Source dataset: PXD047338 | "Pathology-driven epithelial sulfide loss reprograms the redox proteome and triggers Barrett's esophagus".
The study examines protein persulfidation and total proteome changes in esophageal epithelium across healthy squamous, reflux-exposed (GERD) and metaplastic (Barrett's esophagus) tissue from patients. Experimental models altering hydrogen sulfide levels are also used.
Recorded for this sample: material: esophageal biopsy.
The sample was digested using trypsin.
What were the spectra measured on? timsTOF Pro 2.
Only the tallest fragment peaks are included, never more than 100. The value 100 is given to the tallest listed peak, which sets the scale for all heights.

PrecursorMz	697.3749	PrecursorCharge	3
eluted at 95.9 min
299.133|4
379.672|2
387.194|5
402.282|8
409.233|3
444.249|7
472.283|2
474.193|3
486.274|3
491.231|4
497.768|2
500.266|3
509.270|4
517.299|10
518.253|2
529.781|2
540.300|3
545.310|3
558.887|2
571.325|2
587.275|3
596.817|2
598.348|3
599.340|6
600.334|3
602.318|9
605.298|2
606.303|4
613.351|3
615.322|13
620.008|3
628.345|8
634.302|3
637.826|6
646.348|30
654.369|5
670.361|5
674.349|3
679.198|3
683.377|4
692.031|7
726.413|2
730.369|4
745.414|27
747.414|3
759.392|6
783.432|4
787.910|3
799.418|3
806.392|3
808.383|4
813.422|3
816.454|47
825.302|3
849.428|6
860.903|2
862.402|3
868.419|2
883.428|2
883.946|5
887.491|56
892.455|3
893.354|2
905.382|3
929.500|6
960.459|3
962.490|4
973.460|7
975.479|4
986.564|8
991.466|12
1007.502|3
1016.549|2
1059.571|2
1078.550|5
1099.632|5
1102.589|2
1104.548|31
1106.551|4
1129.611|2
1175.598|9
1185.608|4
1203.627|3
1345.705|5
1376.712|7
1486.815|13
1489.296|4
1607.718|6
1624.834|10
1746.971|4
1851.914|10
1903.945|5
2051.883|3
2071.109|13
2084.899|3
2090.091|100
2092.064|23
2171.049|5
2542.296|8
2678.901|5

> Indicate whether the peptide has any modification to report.
No, none to report.

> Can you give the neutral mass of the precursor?
2089.103 Da; that is (m/z − 1.00728) times 3.

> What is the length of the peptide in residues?
18 residues in total.

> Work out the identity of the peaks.
402.282	y3 +VRK
517.299	y4 +D
646.348	y5 +E
745.414	y6 +V
816.454	y7 +A
887.491	y8 +A
444.249	y8++
986.564	y9 +V
1099.632	y10 +L
605.298	b5
991.466	b8 +KEE
1104.548	b9 +L
1203.627	b10 +V
602.318	b10++
637.826	b11++ +A
1345.705	b12 +A
628.345	y5-H2O
799.418	y7-NH3
670.361	y12-H2O++
474.193	b4-H2O
587.275	b5-H2O
973.460	b8-H2O
1185.608	b10-H2O
2090.091	precursor
500.266	internal-LKEE

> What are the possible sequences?
ESQFLKEELVAAVEDVRK - 0.99

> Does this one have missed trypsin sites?
Missed cleavages: 2; C-terminal to K6 and R17.

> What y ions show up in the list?
y3, y4, y5, y6, y7, y8, y9 and y10.

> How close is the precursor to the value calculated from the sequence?
Calculation gives m/z 697.3758, hence an error of -1.3 ppm.

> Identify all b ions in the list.
b5, b8, b9, b10, b11 and b12.